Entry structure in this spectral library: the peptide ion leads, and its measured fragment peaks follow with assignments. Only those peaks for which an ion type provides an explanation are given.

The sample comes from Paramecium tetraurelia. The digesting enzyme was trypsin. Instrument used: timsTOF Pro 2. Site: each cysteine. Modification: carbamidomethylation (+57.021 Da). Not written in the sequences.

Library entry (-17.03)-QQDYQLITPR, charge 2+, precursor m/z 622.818
373.218: 100% = y3
136.075: 65% = Imm-Y
727.445: 44% = y6
355.123: 41% = b3
599.386: 28% = y5
175.118: 27% = y1
486.308: 26% = y4
272.170: 23% = y2
Reliability: very high, 99%

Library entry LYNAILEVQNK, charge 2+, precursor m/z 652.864
730.408: 100% = y6
136.075: 97% = Imm-Y
249.159: 82% = a2
1028.562: 80% = y9
843.490: 49% = y7
102.055: 42% = Imm-E
349.149: 34% = int. YNA
277.155: 34% = b2
488.281: 32% = y4
914.523: 23% = y8
391.197: 18% = b3
617.324: 18% = y5
372.188: 15% = y3-NH3
371.202: 12% = y3-H2O
299.171: 12% = int. NAI
261.155: 11% = y2
129.102: 11% = y1-H2O
130.086: 11% = y1-NH3
278.111: 11% = int. YN
243.134: 10% = int. LE
389.215: 10% = y3
228.134: 10% = int. VQ
147.112: 10% = y1
186.087: 9% = int. NA
158.092: 8% = int. NA-CO
Reliability: very high, 99%

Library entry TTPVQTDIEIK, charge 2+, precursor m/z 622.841
1042.572: 100% = y9
846.458: 53% = y7
169.133: 39% = int. PV-CO
130.086: 26% = y1-NH3
86.097: 25% = Imm-L/I
197.128: 25% = int. PV
175.107: 21% = a2
203.102: 21% = b2
718.398: 16% = y6
260.196: 13% = y2
325.186: 13% = int. PVQ
129.102: 12% = y1-H2O
147.112: 11% = y1
945.514: 10% = y8
829.427: 9% = y7-NH3
502.328: 6% = y4
101.071: 5% = Imm-Q
541.259: 4% = int. PVQTD
617.342: 4% = y5
Reliability: very high, 99%

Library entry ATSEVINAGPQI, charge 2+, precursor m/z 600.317
86.097: 100% = Imm-L/I
357.211: 88% = y3
226.118: 72% = int. PQ
488.233: 25% = b5
101.071: 23% = Imm-Q
414.236: 23% = y4
340.186: 23% = y3-NH3
217.079: 20% = int. SE
371.156: 18% = b4-H2O
173.092: 18% = b2
155.080: 18% = b2-H2O
242.112: 17% = b3-H2O
470.219: 17% = b5-H2O
485.269: 17% = y5
84.044: 16% = Imm-E-H2O
389.164: 16% = b4
283.139: 15% = int. GPQ
132.102: 15% = y1
243.134: 14% = y2-NH3
145.096: 12% = a2
Reliability: very high, 99%

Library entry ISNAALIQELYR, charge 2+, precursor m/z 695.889
821.449: 100% = y6
934.530: 79% = y7
1005.563: 66% = y8
708.370: 47% = y5
136.075: 19% = Imm-Y
1190.649: 17% = y10
344.153: 11% = int. SNAA
315.163: 9% = b3
249.158: 9% = int. LY-CO
186.087: 9% = int. NA
457.237: 8% = b5
201.122: 8% = b2
175.118: 8% = y1
101.071: 8% = Imm-Q
338.182: 7% = y2
183.111: 7% = b2-H2O
386.203: 6% = b4
273.117: 6% = int. SNA
277.154: 6% = int. LY
297.156: 5% = b3-H2O
257.123: 5% = int. NAA
370.205: 5% = int. NAAL
Reliability: very high, 99%